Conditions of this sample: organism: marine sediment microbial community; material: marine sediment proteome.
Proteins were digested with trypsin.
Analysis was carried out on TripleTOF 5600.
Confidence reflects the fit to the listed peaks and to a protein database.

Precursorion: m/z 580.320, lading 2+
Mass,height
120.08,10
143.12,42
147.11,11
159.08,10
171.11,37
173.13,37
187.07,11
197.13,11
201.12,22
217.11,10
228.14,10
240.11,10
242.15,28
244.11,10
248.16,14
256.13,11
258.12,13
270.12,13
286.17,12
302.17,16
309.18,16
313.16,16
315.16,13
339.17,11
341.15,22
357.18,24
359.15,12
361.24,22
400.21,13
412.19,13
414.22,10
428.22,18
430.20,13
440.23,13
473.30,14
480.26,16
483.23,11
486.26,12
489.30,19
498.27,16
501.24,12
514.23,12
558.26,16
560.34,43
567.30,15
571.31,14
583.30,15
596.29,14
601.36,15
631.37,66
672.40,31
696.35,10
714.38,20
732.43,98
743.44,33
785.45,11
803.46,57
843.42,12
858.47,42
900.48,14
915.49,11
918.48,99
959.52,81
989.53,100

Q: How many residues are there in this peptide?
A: A total of 12 residues.

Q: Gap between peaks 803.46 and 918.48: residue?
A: Gap 115.02: aspartate (D), residue mass 115.03.

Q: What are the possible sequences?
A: GLADATAAQLTK
Conf.: secure

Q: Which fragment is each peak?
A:
* 143.12 = a2
* 171.11 = b2
* 187.07 = AD internal
* 242.15 = b3
* 248.16 = y2
* 339.17 = b4-18
* 357.18 = b4
* 361.24 = y3
* 428.22 = b5
* 486.26 = y10-18^2+
* 489.30 = y4
* 560.34 = y5
* 571.31 = precursor-18^2+
* 631.37 = y6
* 732.43 = y7
* 785.45 = y8-18
* 803.46 = y8
* 900.48 = y9-18
* 918.48 = y9
* 989.53 = y10

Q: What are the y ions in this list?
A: y2, y3, y4, y5, y6, y7, y8, y9 and y10.

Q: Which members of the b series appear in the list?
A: b2, b3, b4 and b5.

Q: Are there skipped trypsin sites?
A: Missed cleavages: none.